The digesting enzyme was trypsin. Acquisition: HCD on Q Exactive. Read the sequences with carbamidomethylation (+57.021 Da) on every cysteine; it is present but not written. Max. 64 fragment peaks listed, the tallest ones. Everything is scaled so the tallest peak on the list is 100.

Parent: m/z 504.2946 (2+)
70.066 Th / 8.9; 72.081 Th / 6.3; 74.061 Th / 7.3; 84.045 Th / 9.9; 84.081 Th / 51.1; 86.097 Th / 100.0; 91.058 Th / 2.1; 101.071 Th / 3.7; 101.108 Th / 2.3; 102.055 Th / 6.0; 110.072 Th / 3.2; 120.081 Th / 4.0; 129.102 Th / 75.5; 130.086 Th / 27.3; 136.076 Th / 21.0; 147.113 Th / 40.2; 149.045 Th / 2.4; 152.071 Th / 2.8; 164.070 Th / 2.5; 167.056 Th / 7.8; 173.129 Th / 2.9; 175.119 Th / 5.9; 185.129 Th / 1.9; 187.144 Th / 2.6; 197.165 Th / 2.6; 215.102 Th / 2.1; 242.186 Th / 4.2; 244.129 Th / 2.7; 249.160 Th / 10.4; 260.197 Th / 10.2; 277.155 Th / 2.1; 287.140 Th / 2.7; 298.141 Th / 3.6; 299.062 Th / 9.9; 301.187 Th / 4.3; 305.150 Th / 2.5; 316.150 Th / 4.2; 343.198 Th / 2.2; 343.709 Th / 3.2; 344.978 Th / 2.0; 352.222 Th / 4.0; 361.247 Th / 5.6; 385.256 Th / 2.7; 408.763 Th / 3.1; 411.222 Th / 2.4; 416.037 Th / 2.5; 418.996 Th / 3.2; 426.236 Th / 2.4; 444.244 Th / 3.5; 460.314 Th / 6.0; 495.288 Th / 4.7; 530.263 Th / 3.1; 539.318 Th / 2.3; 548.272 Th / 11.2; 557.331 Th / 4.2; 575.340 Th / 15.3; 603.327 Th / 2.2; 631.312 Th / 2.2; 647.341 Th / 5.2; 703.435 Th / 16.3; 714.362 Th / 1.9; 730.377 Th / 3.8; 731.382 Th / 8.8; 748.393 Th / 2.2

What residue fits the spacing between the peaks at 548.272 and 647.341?
The two peaks differ by 99.069; this matches valine (V), residue mass 99.068.

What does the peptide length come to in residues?
A total of 8 residues.

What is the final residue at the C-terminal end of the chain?
Lysine, i.e. K.

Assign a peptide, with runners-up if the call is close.
1. [+27.9949]-YLKDVTLK (prob. 90%)

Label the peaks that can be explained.
147.113 y1 | 260.197 y2 | 361.247 y3 | 460.314 y4 | 575.340 y5 | 703.435 y6 | 352.222 y6++ | 408.763 y7++ | 305.150 b2 | 548.272 b4 | 647.341 b5 | 748.393 b6 | 129.102 y1-H2O | 130.086 y1-NH3 | 242.186 y2-H2O | 557.331 y5-H2O | 343.709 y6-NH3++ | 287.140 b2-H2O | 530.263 b4-H2O | 730.377 b6-H2O | 164.070 a1 | 277.155 a2 | 495.288 precursor-H2O++ | 215.102 int(DV) | 244.129 int(KD) | 298.141 int(DVT-H2O) | 316.150 int(DVT) | 343.198 int(KDV) | 444.244 int(KDVT) | 72.081 imm(V) | 74.061 imm(T) | 84.081 imm(K-NH3) | 86.097 imm(L/I) | 101.108 imm(K) | 136.076 imm(Y)

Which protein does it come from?
Large ribosomal subunit protein uL22 (Rpl17, Q9CPR4), residues 47 to 54; it is shared, with other genes numbering 2.

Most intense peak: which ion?
Ion imm(L/I) is the peak at m/z 86.097: the immonium ion of leucine or isoleucine.

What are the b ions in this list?
b2, b4, b5 and b6.

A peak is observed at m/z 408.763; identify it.
The peak at m/z 408.763 belongs to y7++, i.e. the last 7 residues (LKDVTLK), charge 2+.